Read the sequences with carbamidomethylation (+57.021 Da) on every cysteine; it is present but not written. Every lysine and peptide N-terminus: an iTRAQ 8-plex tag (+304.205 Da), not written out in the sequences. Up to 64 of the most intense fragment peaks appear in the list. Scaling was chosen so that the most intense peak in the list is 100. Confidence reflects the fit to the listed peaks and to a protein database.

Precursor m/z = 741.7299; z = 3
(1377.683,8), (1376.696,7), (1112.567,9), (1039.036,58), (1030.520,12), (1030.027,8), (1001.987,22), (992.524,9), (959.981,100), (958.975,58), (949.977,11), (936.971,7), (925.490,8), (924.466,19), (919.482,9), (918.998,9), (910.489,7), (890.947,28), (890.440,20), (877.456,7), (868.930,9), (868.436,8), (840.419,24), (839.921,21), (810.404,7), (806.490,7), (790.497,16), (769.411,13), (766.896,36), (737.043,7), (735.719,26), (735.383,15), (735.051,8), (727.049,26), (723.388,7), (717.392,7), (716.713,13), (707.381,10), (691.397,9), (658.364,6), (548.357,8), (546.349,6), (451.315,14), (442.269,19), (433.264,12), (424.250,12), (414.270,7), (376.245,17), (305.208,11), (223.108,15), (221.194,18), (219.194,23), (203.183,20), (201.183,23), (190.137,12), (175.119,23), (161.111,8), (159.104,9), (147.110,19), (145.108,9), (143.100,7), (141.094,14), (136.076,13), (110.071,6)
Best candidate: ALSDRTYSTVRPTTFFG - good, 90%
Mods: only the fixed ones
Matched intensity: 19%
Bonds covered: 5 of 16
Protein match: 60S ribosomal protein L18a (PTTT1_LOCUS14136, A0A8J9T2G5)
Peak assignments: 766.896 -> y13^2, 735.719 -> p-H2O^3, 924.466 -> y16^2, 376.245 -> b1, 223.108 -> y2, 136.076 -> immonium Y, 769.411 -> b11-NH3^2, 424.250 -> b5^2, 918.998 -> b14-NH3^2, 691.397 -> b4, 992.524 -> b15-NH3^2, 1112.567 -> y10, 1376.696 -> y12

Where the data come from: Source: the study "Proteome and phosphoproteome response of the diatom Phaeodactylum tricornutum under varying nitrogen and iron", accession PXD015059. Taxonomy: Phaeodactylum tricornutum. Conditions of this sample: material: cells. For digestion, trypsin was used. Spectra were acquired on LTQ Orbitrap Velos.